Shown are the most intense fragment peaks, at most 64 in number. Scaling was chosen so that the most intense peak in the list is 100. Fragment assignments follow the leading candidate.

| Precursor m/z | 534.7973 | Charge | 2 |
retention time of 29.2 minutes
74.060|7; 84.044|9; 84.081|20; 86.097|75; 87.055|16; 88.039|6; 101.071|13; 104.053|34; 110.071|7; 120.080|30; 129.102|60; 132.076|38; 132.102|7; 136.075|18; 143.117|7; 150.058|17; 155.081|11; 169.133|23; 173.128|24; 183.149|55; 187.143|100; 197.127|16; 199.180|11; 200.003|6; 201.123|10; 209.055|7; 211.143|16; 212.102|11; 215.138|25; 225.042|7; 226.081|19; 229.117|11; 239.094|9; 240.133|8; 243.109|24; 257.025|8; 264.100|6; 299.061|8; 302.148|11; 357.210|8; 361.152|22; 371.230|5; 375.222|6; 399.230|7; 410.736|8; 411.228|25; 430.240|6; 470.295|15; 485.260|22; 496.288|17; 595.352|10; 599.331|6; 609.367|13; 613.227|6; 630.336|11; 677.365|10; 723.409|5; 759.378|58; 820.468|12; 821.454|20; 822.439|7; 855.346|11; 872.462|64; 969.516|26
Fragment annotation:
86.097: imm L/I
872.462: y7
759.378: y6
104.053: imm M
969.516: y8
169.133: a2
485.260: y8++
361.152: y3
496.288: int(PIER)
150.058: y1
87.055: imm N
197.127: b2
609.367: int(PIERI)
630.336: y5
595.352: b5
84.044: imm E-H2O
399.230: int(IER)
264.100: y2
Plausible peptides: {"VPIERIPNM": "99%"}
Modified residues: none
Elemental formula: C47H81N13O13S
Calculated mass: 1067.5798 Da
Share of listed intensity explained: 37%
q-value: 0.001
Neutral mass: 1067.580 Da
Order not fixed by the main ion series: none

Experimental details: Organism: Homo sapiens. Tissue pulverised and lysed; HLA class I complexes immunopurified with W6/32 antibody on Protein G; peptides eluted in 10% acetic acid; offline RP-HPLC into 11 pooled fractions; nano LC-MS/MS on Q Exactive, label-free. The sample: material: kidney tumour tissue; clinical group: renal cell carcinoma; extract: HLA class I immunopeptides (W6/32 immunoprecipitation); fraction: 3. Enzyme: none (no digestion step). Spectra from Q Exactive HF.